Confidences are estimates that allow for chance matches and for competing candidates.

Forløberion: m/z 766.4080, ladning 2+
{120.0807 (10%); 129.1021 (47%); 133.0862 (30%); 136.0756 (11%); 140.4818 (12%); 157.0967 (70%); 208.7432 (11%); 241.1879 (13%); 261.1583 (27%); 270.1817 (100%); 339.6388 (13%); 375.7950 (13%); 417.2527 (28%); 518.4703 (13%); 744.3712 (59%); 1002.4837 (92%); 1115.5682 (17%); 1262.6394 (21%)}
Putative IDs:
* (carb)-IIFLEEQQNLNK: 40%
* anything else: 60%
Observed mass: 1530.801 Da
What each peak is: {"y_2": 261.1583, "y_8": 1002.4837, "y_9": 1115.5682, "y_10": 1262.6394, "b_1": 157.0967, "b_2": 270.1817, "b_3": 417.2527, "a_1": 129.1021, "imm F": 120.0807}

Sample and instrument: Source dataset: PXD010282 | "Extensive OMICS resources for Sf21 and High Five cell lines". The study's record names Spodoptera frugiperda and Trichoplusia ni. Experimental condition: strain: High Five; material: cells; extract: tryptic peptides, high pH reversed-phase prefractionated; method: MaxQuant Andromeda peak list, HCD FTMS. Enzyme used for proteolysis: trypsin. The software merged each recognised isotope cluster into one peak at charge 1.